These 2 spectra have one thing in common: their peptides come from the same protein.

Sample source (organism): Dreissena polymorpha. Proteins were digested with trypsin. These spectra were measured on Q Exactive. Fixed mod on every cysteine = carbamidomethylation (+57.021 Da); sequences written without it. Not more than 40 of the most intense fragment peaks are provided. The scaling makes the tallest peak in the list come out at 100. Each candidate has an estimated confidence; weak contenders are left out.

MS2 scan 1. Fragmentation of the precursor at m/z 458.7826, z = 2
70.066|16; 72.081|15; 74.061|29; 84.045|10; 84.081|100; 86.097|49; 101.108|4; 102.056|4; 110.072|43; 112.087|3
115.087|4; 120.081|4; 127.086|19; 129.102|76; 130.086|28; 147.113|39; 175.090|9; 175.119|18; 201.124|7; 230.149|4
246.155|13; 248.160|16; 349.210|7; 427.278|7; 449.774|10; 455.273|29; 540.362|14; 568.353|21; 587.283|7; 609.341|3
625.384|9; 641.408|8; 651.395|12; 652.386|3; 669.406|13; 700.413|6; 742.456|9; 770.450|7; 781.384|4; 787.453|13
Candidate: RINALTTK
Confidence: very high
Competing matches: n/a
Fragment annotation:
70.066|16 "unknown"; 72.081|15 "unknown"; 74.061|29 "imm T"; 84.045|10 "unknown"; 84.081|100 "imm K-NH3"; 86.097|49 "imm L/I"; 101.108|4 "imm K"; 102.056|4 "unknown"; 110.072|43 "unknown"; 112.087|3 "imm R-NH3"
115.087|4 "unknown"; 120.081|4 "unknown"; 127.086|19 "unknown"; 129.102|76 "y1-H2O"; 130.086|28 "y1-NH3"; 147.113|39 "y1"; 175.090|9 "unknown"; 175.119|18 "unknown"; 201.124|7 "unknown"; 230.149|4 "y2-H2O"
246.155|13 "unknown"; 248.160|16 "y2"; 349.210|7 "y3"; 427.278|7 "a4"; 449.774|10 "parent-H2O^2"; 455.273|29 "b4"; 540.362|14 "a5"; 568.353|21 "b5"; 587.283|7 "unknown"; 609.341|3 "unknown"
625.384|9 "unknown"; 641.408|8 "a6"; 651.395|12 "b6-H2O"; 652.386|3 "unknown"; 669.406|13 "b6"; 700.413|6 "unknown"; 742.456|9 "a7"; 770.450|7 "b7"; 781.384|4 "unknown"; 787.453|13 "unknown"

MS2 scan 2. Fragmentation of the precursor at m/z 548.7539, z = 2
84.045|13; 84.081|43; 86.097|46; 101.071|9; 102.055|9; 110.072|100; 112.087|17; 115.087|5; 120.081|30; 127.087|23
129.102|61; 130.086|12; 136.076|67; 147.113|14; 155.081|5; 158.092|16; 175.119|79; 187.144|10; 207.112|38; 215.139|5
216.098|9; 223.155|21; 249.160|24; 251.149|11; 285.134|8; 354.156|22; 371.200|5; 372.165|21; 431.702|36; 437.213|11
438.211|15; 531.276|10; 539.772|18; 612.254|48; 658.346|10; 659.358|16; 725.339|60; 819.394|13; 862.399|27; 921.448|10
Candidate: SFHINCYR
Confidence: very high
Competing matches: n/a
Fragment annotation:
84.045|13 "unknown"; 84.081|43 "unknown"; 86.097|46 "imm L/I"; 101.071|9 "unknown"; 102.055|9 "unknown"; 110.072|100 "imm H"; 112.087|17 "imm R-NH3"; 115.087|5 "unknown"; 120.081|30 "imm F"; 127.087|23 "unknown"
129.102|61 "unknown"; 130.086|12 "unknown"; 136.076|67 "imm Y"; 147.113|14 "unknown"; 155.081|5 "unknown"; 158.092|16 "y1-NH3"; 175.119|79 "y1"; 187.144|10 "unknown"; 207.112|38 "a2"; 215.139|5 "unknown"
216.098|9 "unknown"; 223.155|21 "HI-CO internal"; 249.160|24 "unknown"; 251.149|11 "HI internal"; 285.134|8 "FH internal"; 354.156|22 "b3-H2O"; 371.200|5 "unknown"; 372.165|21 "b3"; 431.702|36 "y6^2"; 437.213|11 "unknown"
438.211|15 "unknown"; 531.276|10 "unknown"; 539.772|18 "unknown"; 612.254|48 "y4"; 658.346|10 "unknown"; 659.358|16 "unknown"; 725.339|60 "y5"; 819.394|13 "unknown"; 862.399|27 "y6"; 921.448|10 "unknown"

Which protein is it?
LIM zinc-binding domain-containing protein (DPMN_157902, A0A9D4ELF1).

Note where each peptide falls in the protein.
SFHINCYR (500-507), RINALTTK (540-547).

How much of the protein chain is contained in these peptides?
Covered residues: 16/552 (3%).